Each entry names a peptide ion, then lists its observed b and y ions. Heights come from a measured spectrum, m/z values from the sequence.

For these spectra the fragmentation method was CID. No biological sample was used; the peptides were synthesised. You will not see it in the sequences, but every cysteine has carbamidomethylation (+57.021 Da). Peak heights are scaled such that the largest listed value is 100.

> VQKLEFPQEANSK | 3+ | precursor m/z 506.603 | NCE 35
228.13; 12 (b2)
234.14; 1 (y2)
348.19; 3 (y3)
356.23; 2 (b3)
373.22; 12 (b6++)
387.19; 84 (y7++)
419.22; 9 (y4)
421.74; 5 (b7++)
460.73; 35 (y8++)
469.31; 3 (b4)
485.77; 13 (b8++)
548.27; 23 (y5)
550.29; 5 (b9++)
581.79; 3 (y10++)
598.36; 11 (b5)
645.84; 100 (y11++)
676.33; 12 (y6)
686.35; 5 (b12++)
709.87; 27 (y12++)
745.42; 34 (b6)
773.38; 18 (y7)
920.45; 2 (y8)

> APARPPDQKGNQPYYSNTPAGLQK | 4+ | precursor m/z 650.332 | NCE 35
258.66; 1 (y5++)
275.17; 3 (y2)
307.19; 17 (y6++)
353.19; 3 (b7++)
357.71; 4 (y7++)
396.24; 5 (b4)
445.28; 7 (y4)
453.24; 11 (b13+++)
458.25; 3 (y9++)
481.26; 5 (b9++)
493.29; 3 (b5)
507.59; 60 (b14+++)
516.31; 7 (y5)
539.78; 5 (y10++)
561.95; 69 (b15+++)
566.80; 4 (b11++)
589.30; 1 (y16+++)
590.96; 39 (b16+++)
613.37; 100 (y6)
621.31; 5 (y11++)
628.97; 31 (b17+++)
630.83; 27 (b12++)
631.99; 20 (y17+++)
662.65; 67 (b18+++)
669.84; 3 (y12++)
670.33; 3 (y18+++)
679.35; 3 (b13++)
695.00; 3 (b19+++)
705.37; 24 (b7)
714.41; 16 (y7)
718.68; 5 (b20+++)
737.69; 3 (b21+++)
760.88; 40 (b14++)
775.39; 9 (b22+++)
787.06; 3 (y21+++)
790.89; 1 (y14++)
810.74; 20 (y22+++)
818.07; 11 (b23+++)
819.40; 3 (y15++)
828.46; 11 (y8)
833.43; 5 (b8)
842.42; 48 (b15++)
843.09; 19 (y23+++)
885.93; 27 (b16++)
915.49; 13 (y9)
942.95; 39 (b17++)
993.48; 20 (b18++)
1078.55; 8 (y10)

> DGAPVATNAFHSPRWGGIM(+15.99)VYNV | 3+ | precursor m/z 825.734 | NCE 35
244.09; 1 (b3)
395.19; 5 (y3)
494.26; 2 (y4)
641.30; 2 (y5)
711.35; 4 (b14++)
726.34; 1 (b8)
754.38; 1 (y6)
766.38; 2 (y13++)
797.38; 4 (b9)
804.39; 9 (b15++)
832.90; 1 (b16++)
861.41; 2 (b17++)
868.42; 1 (y8)
917.95; 17 (b18++)
982.98; 4 (y17++)
991.47; 51 (b19++)
1018.49; 5 (y18++)
1041.00; 100 (b20++)
1068.03; 2 (y19++)
1116.55; 27 (y20++)
1122.54; 92 (b21++)
1180.58; 47 (y22++)

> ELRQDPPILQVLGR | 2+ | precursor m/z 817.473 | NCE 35
399.24; 1 (b3)
642.32; 75 (b5)
752.95; 17 (y13++)
992.63; 100 (y9)